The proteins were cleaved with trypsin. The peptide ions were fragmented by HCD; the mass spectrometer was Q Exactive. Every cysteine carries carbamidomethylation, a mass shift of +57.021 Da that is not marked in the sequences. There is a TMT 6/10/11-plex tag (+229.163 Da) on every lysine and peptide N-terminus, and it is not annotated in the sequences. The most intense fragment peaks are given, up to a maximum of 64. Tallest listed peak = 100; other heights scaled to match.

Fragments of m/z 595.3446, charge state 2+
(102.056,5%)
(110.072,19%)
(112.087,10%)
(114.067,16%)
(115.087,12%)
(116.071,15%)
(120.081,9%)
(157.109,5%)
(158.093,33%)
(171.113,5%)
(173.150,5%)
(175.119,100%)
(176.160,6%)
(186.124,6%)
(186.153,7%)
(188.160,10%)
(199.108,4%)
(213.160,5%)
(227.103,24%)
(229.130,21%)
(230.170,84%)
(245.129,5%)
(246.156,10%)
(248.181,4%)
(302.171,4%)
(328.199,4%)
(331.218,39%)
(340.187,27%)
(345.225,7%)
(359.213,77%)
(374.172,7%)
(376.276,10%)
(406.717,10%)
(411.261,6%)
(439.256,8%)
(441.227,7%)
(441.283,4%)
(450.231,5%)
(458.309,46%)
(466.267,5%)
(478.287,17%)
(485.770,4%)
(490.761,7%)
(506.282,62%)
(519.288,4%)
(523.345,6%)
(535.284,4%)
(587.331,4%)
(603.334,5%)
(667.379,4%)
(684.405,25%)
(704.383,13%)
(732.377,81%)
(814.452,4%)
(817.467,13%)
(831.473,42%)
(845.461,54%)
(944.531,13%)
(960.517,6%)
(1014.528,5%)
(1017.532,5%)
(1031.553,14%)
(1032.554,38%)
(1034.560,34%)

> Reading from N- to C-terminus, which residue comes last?
R (arginine).

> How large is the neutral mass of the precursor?
1188.675 Da, which is the difference m/z − 1.00728 multiplied by 2.

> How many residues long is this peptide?
A total of 8 residues.

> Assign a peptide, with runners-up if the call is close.
EFPELVAR
Match probability: 99%

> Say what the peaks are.
immonium E 102.056, immonium R-NH3 112.087, immonium F 120.081, y1-H2O 157.109, y1-NH3 158.093, internal VA 171.113, y1 175.119, internal PE-CO 199.108, internal LV 213.160, internal PE 227.103, y2-NH3 229.130, whole tag 230.170, internal FP 245.129, y2 246.156, y3-NH3 328.199, a1 331.218, internal PEL 340.187, y3 345.225, b1 359.213, internal FPE 374.172, internal PELV 439.256, y4-NH3 441.283, y4 458.309, a2 478.287, b2 506.282, b3 603.334, y6-NH3 667.379, y6 684.405, a4 704.383, b4 732.377, y7-NH3 814.452, a5 817.467, y7 831.473, b5 845.461, b6 944.531

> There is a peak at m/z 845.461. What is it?
m/z 845.461 is labelled b5, which refers to the first 5 residues (EFPEL), charge 1+.

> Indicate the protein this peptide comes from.
Protein ecdysoneless homolog (Ecd, Q9CS74), residues 101 to 108.

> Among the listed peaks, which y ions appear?
y1, y2, y3, y4, y6 and y7.

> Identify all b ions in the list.
b1, b2, b3, b4, b5 and b6.